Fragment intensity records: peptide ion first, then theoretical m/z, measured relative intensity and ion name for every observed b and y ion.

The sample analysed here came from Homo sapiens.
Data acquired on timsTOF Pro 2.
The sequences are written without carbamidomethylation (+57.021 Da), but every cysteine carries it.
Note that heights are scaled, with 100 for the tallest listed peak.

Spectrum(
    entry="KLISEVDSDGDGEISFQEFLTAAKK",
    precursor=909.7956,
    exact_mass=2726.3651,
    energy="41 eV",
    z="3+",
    peaks=[(275.208,26,"y2"),(346.245,54,"y3"),(417.282,63,"y4"),(442.302,30,"b4"),(518.295,12,"y9++"),(518.330,33,"y5"),(571.345,35,"b5"),(580.278,22,"b11++"),(591.830,47,"y10++"),(631.414,42,"y6"),(635.346,31,"y11++"),(670.413,48,"b6"),(673.310,40,"b13++"),(691.888,36,"y12++"),(729.852,60,"b14++"),(773.368,55,"b15++"),(778.482,28,"y7"),(784.920,71,"y14++"),(785.440,47,"b7"),(870.944,45,"y16++"),(907.525,58,"y8"),(975.452,61,"b18++"),(987.499,26,"b9"),(1035.583,100,"y9"),(1048.987,12,"b19++"),(1079.021,21,"y20++"),(1156.052,25,"b21++"),(1159.548,30,"b11"),(1182.652,59,"y10"),(1187.058,10,"y22++"),(1191.571,12,"b22++"),(1216.569,10,"b12"),(1243.600,22,"y23++"),(1269.684,52,"y11"),(1345.612,38,"b13"),(1382.768,24,"y12"),(1458.696,24,"b14"),(1545.728,11,"b15"),(1568.832,10,"y14")]
)

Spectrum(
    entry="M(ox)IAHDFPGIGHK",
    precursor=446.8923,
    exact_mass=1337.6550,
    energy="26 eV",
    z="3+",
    peaks=[(261.127,13,"b2"),(304.679,30,"y6++"),(341.193,63,"y3"),(378.214,100,"y7++"),(443.200,13,"b8++"),(454.277,39,"y4"),(504.257,66,"y9++"),(511.299,60,"y5"),(584.250,26,"b5"),(608.352,13,"y6"),(731.318,17,"b6"),(870.447,17,"y8")]
)

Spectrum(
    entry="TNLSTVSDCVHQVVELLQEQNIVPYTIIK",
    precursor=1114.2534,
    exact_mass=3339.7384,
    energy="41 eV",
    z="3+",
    peaks=[(260.197,47,"y2"),(474.329,51,"y4"),(594.853,33,"y10++"),(616.330,29,"b6"),(723.404,16,"y12++"),(734.445,100,"y6"),(779.946,41,"y13++"),(833.513,59,"y7"),(836.488,25,"y14++"),(891.938,52,"b16++"),(946.597,52,"y8"),(948.480,14,"b17++"),(1012.510,14,"b18++"),(1060.640,34,"y9"),(1077.031,12,"b19++"),(1141.060,70,"b20++"),(1188.699,77,"y10"),(1198.082,45,"b21++"),(1254.624,46,"b22++"),(1304.158,35,"b23++"),(1317.741,14,"y11"),(1352.684,47,"b24++"),(1412.749,13,"y24++"),(1445.800,78,"y12"),(1484.740,55,"b26++"),(1540.742,53,"b14"),(1558.884,49,"y13"),(1597.824,52,"b28++")]
)